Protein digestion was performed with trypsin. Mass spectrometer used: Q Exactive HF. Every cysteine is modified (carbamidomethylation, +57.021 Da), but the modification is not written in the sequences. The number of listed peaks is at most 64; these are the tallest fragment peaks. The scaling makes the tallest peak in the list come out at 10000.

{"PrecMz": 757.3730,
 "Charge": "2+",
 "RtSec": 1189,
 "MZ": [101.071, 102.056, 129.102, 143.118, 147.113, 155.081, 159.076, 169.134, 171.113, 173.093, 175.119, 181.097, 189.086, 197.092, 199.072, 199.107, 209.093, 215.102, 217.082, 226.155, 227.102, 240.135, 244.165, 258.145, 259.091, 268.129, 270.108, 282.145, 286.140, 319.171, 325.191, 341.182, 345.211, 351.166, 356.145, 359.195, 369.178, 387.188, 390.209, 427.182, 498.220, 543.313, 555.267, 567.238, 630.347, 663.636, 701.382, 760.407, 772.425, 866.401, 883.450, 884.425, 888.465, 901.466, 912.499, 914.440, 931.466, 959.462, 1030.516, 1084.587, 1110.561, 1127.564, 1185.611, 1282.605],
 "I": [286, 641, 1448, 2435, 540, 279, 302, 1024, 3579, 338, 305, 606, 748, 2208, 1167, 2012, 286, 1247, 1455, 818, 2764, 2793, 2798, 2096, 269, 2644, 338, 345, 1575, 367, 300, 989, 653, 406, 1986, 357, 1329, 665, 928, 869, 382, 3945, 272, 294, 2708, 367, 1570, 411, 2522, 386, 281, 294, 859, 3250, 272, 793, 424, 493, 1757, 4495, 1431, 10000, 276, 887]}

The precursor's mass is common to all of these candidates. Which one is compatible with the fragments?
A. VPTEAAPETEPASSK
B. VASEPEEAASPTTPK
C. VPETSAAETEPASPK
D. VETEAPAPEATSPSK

B: VASEPEEAASPTTPK.

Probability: 0.99
Matched peaks: 102.056 -> imm(E), 129.102 -> y1-H2O, 143.118 -> a2, 147.113 -> y1, 159.076 -> int AS, 171.113 -> b2, 181.097 -> int PT-H2O, 189.086 -> int SE-CO, 199.072 -> int SE-H2O, 199.107 -> int PT, 209.093 -> int EP-H2O, 217.082 -> int SE, 226.155 -> y2-H2O, 227.102 -> int EP, 240.135 -> b3-H2O, 244.165 -> y2, 258.145 -> b3, 259.091 -> int EE, 268.129 -> int SPT-H2O, 286.140 -> int SPT, 345.211 -> y3, 356.145 -> int EPE, 359.195 -> a4, 369.178 -> b4-H2O, 387.188 -> b4, 427.182 -> int PEEA, 498.220 -> int PEEAA, 543.313 -> y5, 630.347 -> y6, 701.382 -> y7, 772.425 -> y8, 866.401 -> b9-H2O, 883.450 -> y9-H2O, 884.425 -> y9-NH3, 901.466 -> y9, 1030.516 -> y10, 1127.564 -> y11